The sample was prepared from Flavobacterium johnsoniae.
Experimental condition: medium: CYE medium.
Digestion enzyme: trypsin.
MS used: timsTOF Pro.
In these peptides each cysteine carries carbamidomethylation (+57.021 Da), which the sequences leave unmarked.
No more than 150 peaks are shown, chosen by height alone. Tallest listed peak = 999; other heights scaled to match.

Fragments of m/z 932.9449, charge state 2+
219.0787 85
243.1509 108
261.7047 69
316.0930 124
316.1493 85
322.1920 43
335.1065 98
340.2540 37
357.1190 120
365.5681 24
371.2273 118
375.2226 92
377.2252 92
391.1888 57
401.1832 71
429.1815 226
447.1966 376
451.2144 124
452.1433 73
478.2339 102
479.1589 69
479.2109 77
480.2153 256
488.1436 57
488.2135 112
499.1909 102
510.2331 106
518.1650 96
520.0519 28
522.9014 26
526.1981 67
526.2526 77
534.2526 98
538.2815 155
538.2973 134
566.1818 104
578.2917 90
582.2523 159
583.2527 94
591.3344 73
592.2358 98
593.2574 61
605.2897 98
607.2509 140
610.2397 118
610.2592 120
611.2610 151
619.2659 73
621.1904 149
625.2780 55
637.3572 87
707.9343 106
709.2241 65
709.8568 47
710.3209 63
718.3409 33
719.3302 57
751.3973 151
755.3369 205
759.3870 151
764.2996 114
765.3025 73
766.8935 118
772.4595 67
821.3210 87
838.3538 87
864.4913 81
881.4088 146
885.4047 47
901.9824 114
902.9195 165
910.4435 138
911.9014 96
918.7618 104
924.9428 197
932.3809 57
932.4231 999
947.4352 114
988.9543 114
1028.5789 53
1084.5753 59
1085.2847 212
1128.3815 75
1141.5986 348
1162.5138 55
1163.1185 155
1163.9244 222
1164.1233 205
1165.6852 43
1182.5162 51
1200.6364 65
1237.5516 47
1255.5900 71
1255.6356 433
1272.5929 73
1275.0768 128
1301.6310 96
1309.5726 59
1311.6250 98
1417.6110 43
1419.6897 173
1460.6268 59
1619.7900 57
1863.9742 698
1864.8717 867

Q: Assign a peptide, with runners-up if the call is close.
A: MDSLYNGGYINVYDIK
Certainty: high

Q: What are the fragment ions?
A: 375.2226: y3 | 538.2815: y4 | 637.3572: y5 | 751.3973: y6 | 864.4913: y7 | 1084.5753: y9 | 1141.5986: y10 | 1255.6356: y11 | 709.8568: y12++ | 447.1966: b4 | 610.2592: b5 | 838.3538: b8 | 316.0930: b3-H2O | 429.1815: b4-H2O | 592.2358: b5-H2O | 764.2996: b7-NH3 | 821.3210: b8-NH3 | 1309.5726: b12-H2O | 219.0787: a2 | 478.2339: SLYN internal | 765.3025: b7-NH3 13C

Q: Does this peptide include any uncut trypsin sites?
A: Missed sites: 0.